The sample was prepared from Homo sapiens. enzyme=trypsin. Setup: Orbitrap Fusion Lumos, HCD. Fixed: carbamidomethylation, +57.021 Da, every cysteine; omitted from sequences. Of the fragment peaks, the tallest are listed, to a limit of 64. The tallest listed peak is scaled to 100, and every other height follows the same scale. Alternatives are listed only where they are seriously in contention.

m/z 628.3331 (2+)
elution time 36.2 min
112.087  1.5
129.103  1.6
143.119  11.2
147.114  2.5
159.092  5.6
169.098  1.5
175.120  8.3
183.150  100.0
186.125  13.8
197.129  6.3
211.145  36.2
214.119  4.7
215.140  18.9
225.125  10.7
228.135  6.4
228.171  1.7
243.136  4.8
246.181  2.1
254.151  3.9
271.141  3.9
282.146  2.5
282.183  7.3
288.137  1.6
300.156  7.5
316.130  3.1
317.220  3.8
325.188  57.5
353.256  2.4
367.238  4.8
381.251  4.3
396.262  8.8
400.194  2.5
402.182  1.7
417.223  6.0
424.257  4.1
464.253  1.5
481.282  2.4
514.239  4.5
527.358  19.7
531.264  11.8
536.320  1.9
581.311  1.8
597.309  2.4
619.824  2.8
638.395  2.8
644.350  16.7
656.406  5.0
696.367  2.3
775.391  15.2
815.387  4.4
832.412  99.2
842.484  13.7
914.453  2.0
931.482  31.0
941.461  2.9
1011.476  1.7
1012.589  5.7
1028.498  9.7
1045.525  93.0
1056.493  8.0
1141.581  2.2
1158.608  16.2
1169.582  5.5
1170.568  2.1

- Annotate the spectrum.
  112.087: Imm-R-NH3; 175.120: y(1); 183.150: a(2); 186.125: NV-CO internal; 211.145: b(2); 214.119: NV internal; 228.135: IN internal; 271.141: NVG internal; 288.137: VGM internal; 325.188: b(3); 396.262: a(4); 400.194: y(4)-NH3; 402.182: NVGM internal; 417.223: y(4); 424.257: b(4); 464.253: b(5)-NH3; 481.282: b(5); 514.239: y(5)-NH3; 531.264: y(5); 619.824: prec-NH3++; 644.350: y(6); 775.391: y(7); 815.387: y(8)-NH3; 832.412: y(8); 914.453: y(9)-NH3; 931.482: y(9); 1028.498: y(10)-NH3; 1045.525: y(10); 1141.581: y(11)-NH3; 1158.608: y(11)

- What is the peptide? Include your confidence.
  1. PINVGMLNGGQR 0.99

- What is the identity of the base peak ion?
  m/z 183.150, ion a(2), the first 2 residues (PI), charge 1+, minus CO.

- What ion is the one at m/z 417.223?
  Peak m/z 417.223 -> y(4): the last 4 residues (GGQR), charge 1+.